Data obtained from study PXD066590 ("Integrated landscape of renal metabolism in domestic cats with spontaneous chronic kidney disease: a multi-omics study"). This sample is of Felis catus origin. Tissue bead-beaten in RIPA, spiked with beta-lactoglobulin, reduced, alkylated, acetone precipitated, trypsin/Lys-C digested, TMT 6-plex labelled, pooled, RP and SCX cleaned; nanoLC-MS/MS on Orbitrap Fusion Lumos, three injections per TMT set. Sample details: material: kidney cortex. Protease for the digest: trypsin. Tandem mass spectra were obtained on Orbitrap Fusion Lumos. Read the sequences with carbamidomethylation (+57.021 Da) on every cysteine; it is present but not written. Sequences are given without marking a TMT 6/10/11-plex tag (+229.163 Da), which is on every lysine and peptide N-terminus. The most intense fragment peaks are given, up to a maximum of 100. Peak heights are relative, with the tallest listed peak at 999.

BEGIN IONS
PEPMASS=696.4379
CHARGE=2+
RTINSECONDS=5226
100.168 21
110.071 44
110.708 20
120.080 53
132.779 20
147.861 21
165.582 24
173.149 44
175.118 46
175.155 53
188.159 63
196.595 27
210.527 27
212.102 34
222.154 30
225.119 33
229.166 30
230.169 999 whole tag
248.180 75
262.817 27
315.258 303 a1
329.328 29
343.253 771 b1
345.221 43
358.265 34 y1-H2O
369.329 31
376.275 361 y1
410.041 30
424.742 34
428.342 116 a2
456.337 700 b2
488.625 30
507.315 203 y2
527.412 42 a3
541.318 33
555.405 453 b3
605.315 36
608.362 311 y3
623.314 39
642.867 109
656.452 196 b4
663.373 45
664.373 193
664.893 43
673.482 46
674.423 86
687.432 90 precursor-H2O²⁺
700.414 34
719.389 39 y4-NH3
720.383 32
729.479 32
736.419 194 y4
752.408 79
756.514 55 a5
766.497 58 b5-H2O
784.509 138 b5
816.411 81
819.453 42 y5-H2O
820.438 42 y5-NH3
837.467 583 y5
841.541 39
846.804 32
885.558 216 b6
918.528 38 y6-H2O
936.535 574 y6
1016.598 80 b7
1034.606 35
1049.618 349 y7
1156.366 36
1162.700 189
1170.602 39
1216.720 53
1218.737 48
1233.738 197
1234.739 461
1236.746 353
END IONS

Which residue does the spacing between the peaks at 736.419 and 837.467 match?
The residue matching the gap of 101.048 is threonine (T), residue mass 101.048.

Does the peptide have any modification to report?
No, none.

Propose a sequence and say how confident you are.
LIVTQTMK [almost certain]

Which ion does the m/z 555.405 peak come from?
The m/z 555.405 peak is b3, meaning the first 3 residues (LIV), charge 1+.

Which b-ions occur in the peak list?
b1, b2, b3, b4, b5, b6 and b7.

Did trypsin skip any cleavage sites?
Zero missed sites.

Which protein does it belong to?
Beta-lactoglobulin (LGB, P02754, Bos taurus), residues 17 to 24.